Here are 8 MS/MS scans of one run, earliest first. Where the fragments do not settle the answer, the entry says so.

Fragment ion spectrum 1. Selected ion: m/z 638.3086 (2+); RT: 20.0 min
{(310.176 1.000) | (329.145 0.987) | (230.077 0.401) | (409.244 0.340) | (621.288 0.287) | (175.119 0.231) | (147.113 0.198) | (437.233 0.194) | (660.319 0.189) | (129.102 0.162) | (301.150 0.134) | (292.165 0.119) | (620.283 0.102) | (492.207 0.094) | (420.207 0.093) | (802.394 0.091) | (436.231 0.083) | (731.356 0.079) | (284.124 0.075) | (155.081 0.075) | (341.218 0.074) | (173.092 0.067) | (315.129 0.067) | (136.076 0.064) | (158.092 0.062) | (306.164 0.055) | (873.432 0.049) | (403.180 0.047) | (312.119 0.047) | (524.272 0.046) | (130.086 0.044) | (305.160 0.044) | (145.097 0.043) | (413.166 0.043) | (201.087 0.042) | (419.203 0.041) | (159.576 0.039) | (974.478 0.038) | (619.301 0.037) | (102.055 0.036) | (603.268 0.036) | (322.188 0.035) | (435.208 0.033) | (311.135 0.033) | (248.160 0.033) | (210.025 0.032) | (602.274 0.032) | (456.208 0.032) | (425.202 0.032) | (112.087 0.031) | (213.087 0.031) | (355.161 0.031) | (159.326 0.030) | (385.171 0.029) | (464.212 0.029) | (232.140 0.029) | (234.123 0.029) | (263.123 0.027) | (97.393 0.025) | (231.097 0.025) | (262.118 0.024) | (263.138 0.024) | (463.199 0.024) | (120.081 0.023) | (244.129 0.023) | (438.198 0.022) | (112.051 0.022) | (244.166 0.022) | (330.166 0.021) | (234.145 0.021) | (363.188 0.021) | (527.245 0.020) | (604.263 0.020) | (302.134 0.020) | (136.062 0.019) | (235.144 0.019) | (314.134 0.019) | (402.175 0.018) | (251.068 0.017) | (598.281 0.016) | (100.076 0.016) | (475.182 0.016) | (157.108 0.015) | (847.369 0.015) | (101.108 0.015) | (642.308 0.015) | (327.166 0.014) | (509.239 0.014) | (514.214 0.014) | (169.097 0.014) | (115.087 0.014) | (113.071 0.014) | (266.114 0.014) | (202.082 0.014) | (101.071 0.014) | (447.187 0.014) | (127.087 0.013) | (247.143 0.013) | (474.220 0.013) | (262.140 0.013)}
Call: ATETAAAPAEDTK (confident, 99%)
Elemental formula: C52H86N14O23
Assignments: immonium K (101.108) | immonium E (102.055) | y1-18 (129.102) | y1-17 (130.086) | a2 (145.097) | y1 (147.113) | b2-18 (155.081) | b2 (173.092) | y2 (248.160) | b3-18 (284.124) | b3 (302.134) | y3 (363.188) | b4-18 (385.171) | b4 (403.180) | b5-18 (456.208) | b5 (474.220) | b6-18 (527.245) | b7-18 (598.281) | y6-18 (642.308) | y6 (660.319) | y7 (731.356) | y8 (802.394) | y9 (873.432) | y10 (974.478)

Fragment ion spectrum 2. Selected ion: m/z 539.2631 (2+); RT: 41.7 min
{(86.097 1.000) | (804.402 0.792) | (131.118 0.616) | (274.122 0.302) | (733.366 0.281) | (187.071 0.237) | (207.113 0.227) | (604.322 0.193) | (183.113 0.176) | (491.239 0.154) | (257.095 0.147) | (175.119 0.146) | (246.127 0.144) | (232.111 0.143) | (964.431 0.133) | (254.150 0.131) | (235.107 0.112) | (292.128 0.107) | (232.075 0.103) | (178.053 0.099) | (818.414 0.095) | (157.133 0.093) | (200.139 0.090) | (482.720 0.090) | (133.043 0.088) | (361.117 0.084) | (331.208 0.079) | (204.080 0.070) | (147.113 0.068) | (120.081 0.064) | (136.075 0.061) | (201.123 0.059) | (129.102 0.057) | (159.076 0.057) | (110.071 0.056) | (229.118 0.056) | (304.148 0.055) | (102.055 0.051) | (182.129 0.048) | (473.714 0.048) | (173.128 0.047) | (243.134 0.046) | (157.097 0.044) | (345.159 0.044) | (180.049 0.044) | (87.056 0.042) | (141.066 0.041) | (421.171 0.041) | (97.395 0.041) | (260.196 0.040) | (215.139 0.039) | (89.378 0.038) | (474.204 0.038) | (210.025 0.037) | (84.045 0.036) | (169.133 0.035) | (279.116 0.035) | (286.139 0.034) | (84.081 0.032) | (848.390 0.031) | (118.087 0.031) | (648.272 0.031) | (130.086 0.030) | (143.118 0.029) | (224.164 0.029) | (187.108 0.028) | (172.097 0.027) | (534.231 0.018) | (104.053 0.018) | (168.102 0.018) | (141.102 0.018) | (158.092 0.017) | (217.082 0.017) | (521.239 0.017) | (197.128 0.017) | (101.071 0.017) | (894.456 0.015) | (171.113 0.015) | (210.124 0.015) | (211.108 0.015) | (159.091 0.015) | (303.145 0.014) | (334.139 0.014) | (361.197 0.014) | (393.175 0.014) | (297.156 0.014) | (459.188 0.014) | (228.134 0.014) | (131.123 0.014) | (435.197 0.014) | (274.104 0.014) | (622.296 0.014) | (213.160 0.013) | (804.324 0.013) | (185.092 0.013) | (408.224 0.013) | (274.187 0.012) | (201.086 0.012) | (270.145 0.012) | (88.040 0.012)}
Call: LC[+57.0215]AELC[+57.0215]GVR (confident, 99%)
Elemental formula: C43H76N14O14S2
Assignments: immonium E-18 (84.045) | immonium L/I (86.097) | immonium E (102.055) | GV-28 internal (129.102) | immonium C(cam) (133.043) | GV internal (157.097) | y1-17 (158.092) | y1 (175.119) | AE internal (201.086) | C[+57.0215]A-28 internal (204.080) | EL-28 internal (215.139) | C[+57.0215]A internal (232.075) | EL internal (243.134) | b2 (274.122) | y2 (274.187) | y3 (331.208) | b3 (345.159) | C[+57.0215]AE internal (361.117) | y8-18^2 (473.714) | b4 (474.204) | y8^2 (482.720) | y4 (491.239) | y5 (604.322) | y6 (733.366) | y7 (804.402) | y8 (964.431)

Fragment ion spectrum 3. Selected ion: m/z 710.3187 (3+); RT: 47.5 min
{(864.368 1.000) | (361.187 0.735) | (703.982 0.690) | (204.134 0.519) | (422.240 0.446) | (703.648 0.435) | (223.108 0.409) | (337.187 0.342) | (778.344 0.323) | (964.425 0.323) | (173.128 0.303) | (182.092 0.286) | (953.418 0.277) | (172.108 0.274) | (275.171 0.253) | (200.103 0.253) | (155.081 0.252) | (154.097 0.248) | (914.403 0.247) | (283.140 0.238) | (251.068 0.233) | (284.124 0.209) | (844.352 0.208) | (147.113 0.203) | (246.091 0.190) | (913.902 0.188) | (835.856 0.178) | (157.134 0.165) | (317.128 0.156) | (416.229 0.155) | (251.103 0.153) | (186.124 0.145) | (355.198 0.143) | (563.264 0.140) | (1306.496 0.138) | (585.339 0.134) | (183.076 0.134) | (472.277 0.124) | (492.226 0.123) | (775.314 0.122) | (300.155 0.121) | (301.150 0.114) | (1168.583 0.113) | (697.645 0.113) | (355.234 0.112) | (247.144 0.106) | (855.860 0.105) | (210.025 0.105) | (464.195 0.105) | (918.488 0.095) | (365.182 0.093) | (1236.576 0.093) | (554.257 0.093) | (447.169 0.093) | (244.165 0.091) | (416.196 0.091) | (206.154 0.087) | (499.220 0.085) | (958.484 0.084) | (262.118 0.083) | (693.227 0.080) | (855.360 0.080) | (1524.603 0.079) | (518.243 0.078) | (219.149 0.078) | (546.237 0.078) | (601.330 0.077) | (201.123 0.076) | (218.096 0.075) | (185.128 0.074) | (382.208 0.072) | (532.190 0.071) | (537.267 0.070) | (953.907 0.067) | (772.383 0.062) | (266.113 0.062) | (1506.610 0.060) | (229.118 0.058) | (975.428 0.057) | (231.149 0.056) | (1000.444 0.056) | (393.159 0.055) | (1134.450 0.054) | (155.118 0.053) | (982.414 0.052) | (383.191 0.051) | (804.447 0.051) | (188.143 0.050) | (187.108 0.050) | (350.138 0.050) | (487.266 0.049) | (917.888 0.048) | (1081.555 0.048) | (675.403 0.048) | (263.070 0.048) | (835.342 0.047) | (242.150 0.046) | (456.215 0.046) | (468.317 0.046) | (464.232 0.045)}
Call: QATVGDC[+57.0215]NTARPGMMDFAGK as its M+2 isotope (confident, 99%)
Elemental formula: C86H139N27O30S3
Assignments: y1 (147.113) | PG internal (155.081) | a2 (172.108) | TV-28 internal (173.128) | b2-18 (182.092) | b2-17 (183.076) | y2-18 (186.124) | y2-17 (187.108) | b2 (200.103) | TV internal (201.123) | y2 (204.134) | y3 (275.171) | b3-18 (283.140) | b3-17 (284.124) | b3 (301.150) | b4-18 (382.208) | b4-17 (383.191) | y4 (422.240) | PGMMD internal (532.190) | y5 (537.267) | b6-18 (554.257) | precursor-18^3 (703.648) | precursor-17^3 (703.982) | y14^2 (778.344) | y15^2 (835.856) | b16-18^2 (844.352) | y16-18^2 (855.360) | y16-17^2 (855.860) | y16^2 (864.368) | y17^2 (913.902) | y17^2+i (914.403) | b17-18^2 (917.888) | y9 (953.418) | y18^2 (964.425) | b19-17^2 (982.414)

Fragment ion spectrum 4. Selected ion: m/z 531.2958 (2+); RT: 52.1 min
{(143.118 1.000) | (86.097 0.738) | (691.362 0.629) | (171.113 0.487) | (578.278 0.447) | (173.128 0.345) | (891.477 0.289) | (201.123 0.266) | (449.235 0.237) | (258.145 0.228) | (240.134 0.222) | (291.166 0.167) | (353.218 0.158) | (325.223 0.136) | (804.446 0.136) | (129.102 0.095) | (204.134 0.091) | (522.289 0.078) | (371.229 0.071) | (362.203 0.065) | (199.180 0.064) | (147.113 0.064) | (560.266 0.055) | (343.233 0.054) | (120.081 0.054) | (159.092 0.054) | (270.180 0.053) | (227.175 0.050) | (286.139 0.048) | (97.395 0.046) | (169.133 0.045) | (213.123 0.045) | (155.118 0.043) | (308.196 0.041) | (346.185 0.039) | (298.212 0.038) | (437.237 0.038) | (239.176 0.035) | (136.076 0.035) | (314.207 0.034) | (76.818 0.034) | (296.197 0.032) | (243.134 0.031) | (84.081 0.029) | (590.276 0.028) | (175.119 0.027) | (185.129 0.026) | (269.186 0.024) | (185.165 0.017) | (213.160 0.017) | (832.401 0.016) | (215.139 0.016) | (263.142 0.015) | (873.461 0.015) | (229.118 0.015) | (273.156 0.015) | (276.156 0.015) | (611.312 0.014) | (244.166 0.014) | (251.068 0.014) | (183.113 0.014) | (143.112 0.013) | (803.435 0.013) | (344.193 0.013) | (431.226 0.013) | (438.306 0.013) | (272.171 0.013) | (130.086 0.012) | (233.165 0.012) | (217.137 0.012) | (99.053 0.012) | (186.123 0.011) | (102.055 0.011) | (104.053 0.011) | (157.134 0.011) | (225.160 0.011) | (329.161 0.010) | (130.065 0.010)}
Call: GLSLLESASGK (leaning, 75%)
Assignments: immonium K-17 (84.081) | immonium L/I (86.097) | immonium E (102.055) | y1-18 (129.102) | y1-17 (130.086) | a2 (143.118) | y1 (147.113) | b2 (171.113) | LS-28 internal (173.128) | LS-18 internal (183.113) | y2-18 (186.123) | LL-28 internal (199.180) | LS internal (201.123) | y2 (204.134) | LE-28 internal (215.139) | LL internal (227.175) | b3-18 (240.134) | LE internal (243.134) | b3 (258.145) | y3-18 (273.156) | y3 (291.166) | LSL-18 internal (296.197) | LSL internal (314.207) | a4 (343.233) | y4-18 (344.193) | y7^2 (346.185) | b4-18 (353.218) | y4 (362.203) | b4 (371.229) | y5-18 (431.226) | y9-18^2 (437.237) | y5 (449.235) | precursor-18^2 (522.289) | y6-18 (560.266) | y6 (578.278) | y7 (691.362) | y8 (804.446) | y9-18 (873.461) | y9 (891.477)

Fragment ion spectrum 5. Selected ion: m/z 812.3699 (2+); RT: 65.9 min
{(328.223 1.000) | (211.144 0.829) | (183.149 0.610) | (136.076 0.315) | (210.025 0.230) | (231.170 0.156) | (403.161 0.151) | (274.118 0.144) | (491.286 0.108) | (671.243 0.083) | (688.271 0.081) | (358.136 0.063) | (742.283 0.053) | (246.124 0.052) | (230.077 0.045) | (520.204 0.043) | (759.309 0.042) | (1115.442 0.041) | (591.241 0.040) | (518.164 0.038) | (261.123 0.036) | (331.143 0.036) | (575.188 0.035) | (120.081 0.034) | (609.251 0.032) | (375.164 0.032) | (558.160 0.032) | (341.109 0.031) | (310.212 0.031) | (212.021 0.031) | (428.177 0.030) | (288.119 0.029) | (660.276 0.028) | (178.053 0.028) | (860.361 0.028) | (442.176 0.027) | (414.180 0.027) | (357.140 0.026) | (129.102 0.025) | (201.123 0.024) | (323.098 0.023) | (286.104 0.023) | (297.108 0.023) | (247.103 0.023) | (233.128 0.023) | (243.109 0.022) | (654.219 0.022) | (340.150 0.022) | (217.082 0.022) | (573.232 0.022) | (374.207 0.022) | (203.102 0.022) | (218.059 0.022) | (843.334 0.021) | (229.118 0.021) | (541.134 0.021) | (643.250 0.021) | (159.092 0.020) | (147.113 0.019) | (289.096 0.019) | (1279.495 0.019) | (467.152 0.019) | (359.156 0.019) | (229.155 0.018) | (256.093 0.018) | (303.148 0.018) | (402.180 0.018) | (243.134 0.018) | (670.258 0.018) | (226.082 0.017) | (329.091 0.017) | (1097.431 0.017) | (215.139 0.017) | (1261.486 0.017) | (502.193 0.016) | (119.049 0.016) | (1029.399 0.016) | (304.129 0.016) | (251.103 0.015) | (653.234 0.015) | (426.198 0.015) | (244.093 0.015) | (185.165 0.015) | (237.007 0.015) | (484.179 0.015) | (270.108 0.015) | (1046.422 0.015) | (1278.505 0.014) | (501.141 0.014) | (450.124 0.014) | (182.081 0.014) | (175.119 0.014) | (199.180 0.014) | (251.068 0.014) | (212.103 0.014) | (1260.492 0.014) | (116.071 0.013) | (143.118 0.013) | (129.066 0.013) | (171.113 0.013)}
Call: NN[+0.9840]QC[+57.0215]GIATDASYPLV (fairly confident, 95%)
Elemental formula: C68H106N18O26S
Assignments: immonium Y (136.076) | b2 (230.077) | y2 (231.170) | ATD-18 internal (270.108) | ATD internal (288.119) | y3-18 (310.212) | y3 (328.223) | C[+57.0215]GI internal (331.143) | b3-17 (341.109) | b3 (358.136) | ATDA internal (359.156) | YPL internal (374.207) | C[+57.0215]GIA internal (402.180) | y4 (491.286) | b4-17 (501.141) | b4 (518.164) | b5-17 (558.160) | b5 (575.188) | a6 (660.276) | b6-18 (670.258) | b6-17 (671.243) | b6 (688.271) | b7-17 (742.283) | b7 (759.309) | b8-17 (843.334) | b8 (860.361) | b10-17 (1029.399) | b10 (1046.422) | b11-18 (1115.442) | b12-18 (1278.505) | b12-17 (1279.495)

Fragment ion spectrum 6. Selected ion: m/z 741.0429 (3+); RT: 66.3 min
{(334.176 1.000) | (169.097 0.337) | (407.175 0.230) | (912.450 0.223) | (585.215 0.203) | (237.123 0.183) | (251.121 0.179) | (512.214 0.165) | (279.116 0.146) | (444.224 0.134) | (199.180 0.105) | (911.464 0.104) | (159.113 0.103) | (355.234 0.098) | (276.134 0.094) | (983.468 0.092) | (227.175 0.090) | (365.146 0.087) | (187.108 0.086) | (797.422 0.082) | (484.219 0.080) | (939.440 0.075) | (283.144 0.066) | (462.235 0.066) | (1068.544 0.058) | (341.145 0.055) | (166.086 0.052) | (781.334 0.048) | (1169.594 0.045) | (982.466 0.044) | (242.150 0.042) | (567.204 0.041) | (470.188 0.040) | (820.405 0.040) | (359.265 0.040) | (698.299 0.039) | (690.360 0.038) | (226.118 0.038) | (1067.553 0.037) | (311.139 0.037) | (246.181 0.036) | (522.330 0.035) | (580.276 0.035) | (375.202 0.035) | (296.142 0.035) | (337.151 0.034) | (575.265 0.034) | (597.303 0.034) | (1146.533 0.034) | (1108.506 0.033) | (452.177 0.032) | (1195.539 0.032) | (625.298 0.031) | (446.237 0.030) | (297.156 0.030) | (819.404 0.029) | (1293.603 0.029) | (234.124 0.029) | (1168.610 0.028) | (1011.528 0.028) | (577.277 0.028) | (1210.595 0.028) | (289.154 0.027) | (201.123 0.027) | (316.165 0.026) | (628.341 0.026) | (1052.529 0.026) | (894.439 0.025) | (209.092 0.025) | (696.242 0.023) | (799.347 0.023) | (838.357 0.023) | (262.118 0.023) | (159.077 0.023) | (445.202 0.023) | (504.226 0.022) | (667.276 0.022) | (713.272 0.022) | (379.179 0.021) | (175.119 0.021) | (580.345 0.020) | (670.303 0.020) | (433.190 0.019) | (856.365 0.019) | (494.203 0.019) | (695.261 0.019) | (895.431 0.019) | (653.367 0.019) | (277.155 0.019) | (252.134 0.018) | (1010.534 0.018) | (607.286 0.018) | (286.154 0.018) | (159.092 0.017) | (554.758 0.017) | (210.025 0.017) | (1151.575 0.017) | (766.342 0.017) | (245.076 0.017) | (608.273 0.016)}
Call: ILQPGADEDITGVN[+0.9840]GSMYLVK (confident, 98%)
Elemental formula: C97H157N23O34S
Assignments: a2 (199.180) | b2 (227.175) | y2 (246.181) | b3 (355.234) | y3 (359.265) | y4 (522.330) | b6 (580.345) | y5 (653.367) | y7 (797.422) | y8-18 (894.439) | y8-17 (895.431) | y8 (912.450) | b9 (939.440) | y9 (1011.528) | b10 (1052.529) | y10 (1068.544) | y11-18 (1151.575) | y11 (1169.594) | b12 (1210.595)

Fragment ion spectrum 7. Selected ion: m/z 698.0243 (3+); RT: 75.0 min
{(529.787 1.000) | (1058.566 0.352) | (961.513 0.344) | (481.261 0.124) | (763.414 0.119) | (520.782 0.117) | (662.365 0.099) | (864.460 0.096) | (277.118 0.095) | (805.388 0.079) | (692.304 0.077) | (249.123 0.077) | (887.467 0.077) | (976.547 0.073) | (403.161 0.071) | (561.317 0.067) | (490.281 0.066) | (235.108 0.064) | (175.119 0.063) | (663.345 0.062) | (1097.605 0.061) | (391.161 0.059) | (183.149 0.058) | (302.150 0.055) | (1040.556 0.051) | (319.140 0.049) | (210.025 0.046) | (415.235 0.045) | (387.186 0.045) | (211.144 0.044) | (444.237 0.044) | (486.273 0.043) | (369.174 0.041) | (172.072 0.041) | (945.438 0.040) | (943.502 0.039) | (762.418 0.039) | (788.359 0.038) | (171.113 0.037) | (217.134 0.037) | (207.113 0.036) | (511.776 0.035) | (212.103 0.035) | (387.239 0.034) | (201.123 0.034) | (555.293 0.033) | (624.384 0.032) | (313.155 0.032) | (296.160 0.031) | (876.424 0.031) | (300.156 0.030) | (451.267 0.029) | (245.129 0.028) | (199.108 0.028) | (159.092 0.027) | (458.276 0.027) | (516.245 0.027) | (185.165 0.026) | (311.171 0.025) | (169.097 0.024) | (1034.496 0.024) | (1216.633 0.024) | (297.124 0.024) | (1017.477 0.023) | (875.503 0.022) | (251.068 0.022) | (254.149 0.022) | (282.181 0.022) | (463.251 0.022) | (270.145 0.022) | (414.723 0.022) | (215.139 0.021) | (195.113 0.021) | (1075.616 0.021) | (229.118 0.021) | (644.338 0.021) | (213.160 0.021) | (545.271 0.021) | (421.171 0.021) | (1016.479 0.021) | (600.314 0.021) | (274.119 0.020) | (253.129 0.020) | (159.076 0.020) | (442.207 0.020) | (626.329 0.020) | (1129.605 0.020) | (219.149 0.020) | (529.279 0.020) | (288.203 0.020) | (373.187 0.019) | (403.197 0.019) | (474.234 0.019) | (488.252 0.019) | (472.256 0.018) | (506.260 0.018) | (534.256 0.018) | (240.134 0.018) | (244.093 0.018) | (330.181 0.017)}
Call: none found

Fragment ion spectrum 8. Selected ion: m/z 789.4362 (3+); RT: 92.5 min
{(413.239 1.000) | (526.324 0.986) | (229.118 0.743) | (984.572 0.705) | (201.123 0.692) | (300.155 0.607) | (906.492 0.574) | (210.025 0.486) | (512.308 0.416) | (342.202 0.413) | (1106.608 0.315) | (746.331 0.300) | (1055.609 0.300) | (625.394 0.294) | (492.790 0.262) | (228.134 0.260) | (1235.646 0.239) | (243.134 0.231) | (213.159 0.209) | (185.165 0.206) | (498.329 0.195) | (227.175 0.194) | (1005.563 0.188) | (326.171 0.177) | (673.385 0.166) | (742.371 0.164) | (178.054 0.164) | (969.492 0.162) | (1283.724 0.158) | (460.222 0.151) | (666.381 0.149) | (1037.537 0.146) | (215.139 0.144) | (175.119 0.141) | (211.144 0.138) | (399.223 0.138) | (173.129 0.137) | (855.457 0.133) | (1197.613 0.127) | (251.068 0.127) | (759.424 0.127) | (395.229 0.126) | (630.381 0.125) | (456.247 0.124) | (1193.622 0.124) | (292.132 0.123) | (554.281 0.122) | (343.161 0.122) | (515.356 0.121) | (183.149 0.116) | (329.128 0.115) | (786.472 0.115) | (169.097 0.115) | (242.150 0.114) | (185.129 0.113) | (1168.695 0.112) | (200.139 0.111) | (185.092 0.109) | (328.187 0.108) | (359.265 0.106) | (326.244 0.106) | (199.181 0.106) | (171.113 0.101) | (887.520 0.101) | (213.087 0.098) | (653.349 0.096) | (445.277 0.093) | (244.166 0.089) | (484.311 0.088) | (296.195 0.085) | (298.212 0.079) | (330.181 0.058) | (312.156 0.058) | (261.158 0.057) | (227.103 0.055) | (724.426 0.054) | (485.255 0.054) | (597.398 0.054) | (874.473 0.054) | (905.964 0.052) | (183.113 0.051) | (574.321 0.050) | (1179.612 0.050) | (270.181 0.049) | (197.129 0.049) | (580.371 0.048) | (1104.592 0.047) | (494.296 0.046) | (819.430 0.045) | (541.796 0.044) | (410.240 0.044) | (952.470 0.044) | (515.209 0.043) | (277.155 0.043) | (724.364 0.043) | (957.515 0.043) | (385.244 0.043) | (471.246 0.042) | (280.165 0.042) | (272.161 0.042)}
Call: QTSQSPILNIDIAPTIVELAGGK as its M+1 isotope (confident, 99%)
Elemental formula: C104H177N27O35
Assignments: b2-17 (213.087) | y3 (261.158) | y5 (445.277) | y10^2 (492.790) | b5-17 (515.209) | y6 (574.321) | y7 (673.385) | b7-18 (724.364) | b7 (742.371) | y8 (786.472) | b8 (855.457) | y9 (887.520) | b9-17 (952.470) | b9 (969.492) | y10 (984.572) | y11 (1055.609) | y12 (1168.695) | b11 (1197.613) | y13 (1283.724)

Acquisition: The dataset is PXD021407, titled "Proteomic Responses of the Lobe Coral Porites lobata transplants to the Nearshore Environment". The sample was prepared from Porites lobata. Reciprocal transplant experiment with lobe coral colonies from a polluted nearshore site and a less polluted offshore site, testing whether the populations are locally adapted. Fragments of three colonies per population were back- or cross-transplanted for 30 days (4 origin-by-site treatments) and the coral host proteome was compared. Recorded for this sample: material: coral fragment; extract: host S9 post-mitochondrial protein fraction, tryptic digest. Cleavage enzyme: trypsin. Acquisition details: instrument Q Exactive, fragmentation HCD.